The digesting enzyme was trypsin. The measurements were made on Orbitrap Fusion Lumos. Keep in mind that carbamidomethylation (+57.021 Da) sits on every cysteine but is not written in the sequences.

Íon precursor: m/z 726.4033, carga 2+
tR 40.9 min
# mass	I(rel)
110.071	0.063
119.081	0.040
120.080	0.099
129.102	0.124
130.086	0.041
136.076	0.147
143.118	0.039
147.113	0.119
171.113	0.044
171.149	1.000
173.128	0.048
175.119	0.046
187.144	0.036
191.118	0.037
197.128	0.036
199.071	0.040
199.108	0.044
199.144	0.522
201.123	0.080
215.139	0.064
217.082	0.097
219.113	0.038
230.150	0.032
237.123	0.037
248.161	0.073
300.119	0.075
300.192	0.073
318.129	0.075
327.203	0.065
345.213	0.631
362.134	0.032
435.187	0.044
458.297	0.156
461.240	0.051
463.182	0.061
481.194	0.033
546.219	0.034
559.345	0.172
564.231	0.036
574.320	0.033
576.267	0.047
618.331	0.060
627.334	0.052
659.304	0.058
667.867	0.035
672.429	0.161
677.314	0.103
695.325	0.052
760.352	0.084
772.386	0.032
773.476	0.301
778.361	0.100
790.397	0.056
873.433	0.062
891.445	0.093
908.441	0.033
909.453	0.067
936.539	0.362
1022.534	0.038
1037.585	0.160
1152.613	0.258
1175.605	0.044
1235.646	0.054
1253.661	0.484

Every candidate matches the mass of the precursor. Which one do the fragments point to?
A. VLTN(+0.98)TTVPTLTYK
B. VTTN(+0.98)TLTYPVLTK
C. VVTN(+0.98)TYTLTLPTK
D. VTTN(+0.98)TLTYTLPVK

Answer: C
Compare the matched b and y ions: 1 for A, 3 for B, 14 for C and 2 for D.

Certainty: firm, 99%
Interpreted peaks:
171.149	a2
345.213	y3
199.144	b2
1253.661	y11
936.539	y8
773.476	y7
1152.613	y10
559.345	y5
672.429	y6
1037.585	y9
458.297	y4
136.076	imm(Y)
129.102	y1-H2O
147.113	y1
217.082	int. TN(+0.98)
201.123	int. VT
318.129	int. TN(+0.98)T
300.119	int. TN(+0.98)T-H2O
248.161	y2
300.192	b3
327.203	y3-H2O
215.139	int. TL
618.331	y11-H2O++
1235.646	y11-H2O
627.334	y11++
173.128	int. VT-CO
199.108	int. PT
171.113	int. PT-CO
130.086	y1-NH3
199.071	int. TN(+0.98)-H2O
197.128	int. TL-H2O
187.144	int. TL-CO
667.867	y12-H2O++
481.194	int. TN(+0.98)TY
230.150	y2-H2O